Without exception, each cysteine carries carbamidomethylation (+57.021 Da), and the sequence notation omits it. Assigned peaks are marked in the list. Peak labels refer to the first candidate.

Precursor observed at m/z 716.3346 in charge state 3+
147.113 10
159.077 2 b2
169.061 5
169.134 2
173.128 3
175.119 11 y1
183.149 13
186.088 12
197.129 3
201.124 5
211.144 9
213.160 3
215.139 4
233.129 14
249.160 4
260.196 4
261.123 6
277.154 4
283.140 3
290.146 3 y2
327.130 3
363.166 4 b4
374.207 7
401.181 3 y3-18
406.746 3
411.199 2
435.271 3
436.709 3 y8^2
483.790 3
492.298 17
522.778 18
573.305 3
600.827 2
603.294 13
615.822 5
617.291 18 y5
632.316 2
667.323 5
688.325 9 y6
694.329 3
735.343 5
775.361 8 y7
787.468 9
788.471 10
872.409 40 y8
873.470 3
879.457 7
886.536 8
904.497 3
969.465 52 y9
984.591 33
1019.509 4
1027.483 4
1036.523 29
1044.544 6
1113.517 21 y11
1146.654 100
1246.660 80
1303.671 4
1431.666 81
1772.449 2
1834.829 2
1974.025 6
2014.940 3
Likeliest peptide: SAFGLTDDQVSGPPSAPTEDR, probability 99%
Modified residues: none; Formula: C90H139N25O36; Calculated monoisotopic mass: 2145.9815 Da; Share of listed intensity explained: 23%; Cleavages seen: 10 of 20; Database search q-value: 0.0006; Protein: TFG protein (Tfg, Q9Z1A1); Residues: 184-204; Taxon: Mus musculus; Cleavage: one end was not made by the enzyme; Residues the ladder does not order: S1-A2, F3-G4, L5-V10, S11-G12, P17-E19

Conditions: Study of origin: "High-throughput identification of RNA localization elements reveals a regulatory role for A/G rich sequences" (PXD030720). The sample originates from Mus musculus. Conditions of this sample: material: RNA pull-down eluate from differentiated neuronal cell lysate; extract: desthiobiotinylated RNA affinity purification. The protease here was trypsin. The experiment used Q Exactive HF as its mass spectrometer. These are deconvoluted peaks, so an ion of higher charge, the precursor included, can appear at its 1+ m/z.